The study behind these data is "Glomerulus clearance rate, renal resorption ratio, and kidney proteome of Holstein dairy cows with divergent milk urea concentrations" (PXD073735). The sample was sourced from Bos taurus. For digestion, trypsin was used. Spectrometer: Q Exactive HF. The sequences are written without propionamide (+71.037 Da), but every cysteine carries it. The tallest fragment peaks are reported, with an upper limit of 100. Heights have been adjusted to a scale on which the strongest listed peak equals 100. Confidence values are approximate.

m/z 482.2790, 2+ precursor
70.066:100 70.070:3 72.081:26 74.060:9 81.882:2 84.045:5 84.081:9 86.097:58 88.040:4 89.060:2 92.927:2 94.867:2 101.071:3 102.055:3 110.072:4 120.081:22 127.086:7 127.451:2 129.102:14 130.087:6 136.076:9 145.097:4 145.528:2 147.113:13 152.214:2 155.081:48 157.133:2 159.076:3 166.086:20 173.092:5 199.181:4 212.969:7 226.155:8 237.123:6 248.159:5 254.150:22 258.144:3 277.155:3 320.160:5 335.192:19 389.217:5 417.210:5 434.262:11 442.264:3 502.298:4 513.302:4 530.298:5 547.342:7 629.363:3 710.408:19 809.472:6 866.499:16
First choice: PGVYIVSTK, probability 0.99
PTMs: none; Calculated monoisotopic mass: 962.5437 Da; Mass error: -0.2 ppm; Backbone bonds with an ion: 8 of 8; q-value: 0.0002; Precursor neutral mass: 962.543 Da; Peptide ends: one end was not made by the enzyme; Order taken from the database: none
Fragment assignments: 70.07: immonium P, 86.10: immonium L/I, 155.08: b2, 72.08: immonium V, 254.15: b3, 710.41: y6, 335.19: y3, 866.50: y8, 129.10: y1-H2O, 147.11: y1, 434.26: y4, 74.06: immonium T, 84.08: immonium K-NH3, 136.08: immonium Y, 226.16: a3, 547.34: y5, 127.09: a2, 130.09: y1-NH3, 809.47: y7, 248.16: y2, 320.16: GVY internal, 389.22: a4, 530.30: b5, 417.21: b4, 277.16: YI internal, 629.36: b6